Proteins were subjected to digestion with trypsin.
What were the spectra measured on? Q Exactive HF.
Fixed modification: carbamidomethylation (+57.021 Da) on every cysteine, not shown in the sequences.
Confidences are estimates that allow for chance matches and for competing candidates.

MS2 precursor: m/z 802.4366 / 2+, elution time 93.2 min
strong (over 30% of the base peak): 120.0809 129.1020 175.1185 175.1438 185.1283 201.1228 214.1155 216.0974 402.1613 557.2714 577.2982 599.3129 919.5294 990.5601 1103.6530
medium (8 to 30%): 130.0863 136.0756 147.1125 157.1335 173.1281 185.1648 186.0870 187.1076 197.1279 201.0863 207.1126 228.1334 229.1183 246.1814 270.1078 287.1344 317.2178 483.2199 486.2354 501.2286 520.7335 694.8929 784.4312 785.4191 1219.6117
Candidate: TNADVLATLKPAFDK
Confidence: 99%
Not ruled out: none
PTMs: none
Chemical formula: C72H118N18O23
Theoretical neutral mass: 1602.8617 Da
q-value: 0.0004
Fragment annotation:
  120.0809 Imm-F
  129.1020 y1-18
  130.0863 y1-17
  147.1125 y1
  157.1335 internal-LA-28
  185.1283 internal-LA
  186.0870 internal-NA
  216.0974 b2
  270.1078 b3-17
  287.1344 b3
  402.1613 b4
  483.2199 b5-18
  501.2286 b5
  577.2982 y5
  694.8929 y13(2+)
  919.5294 y8
  990.5601 y9
  1103.6530 y10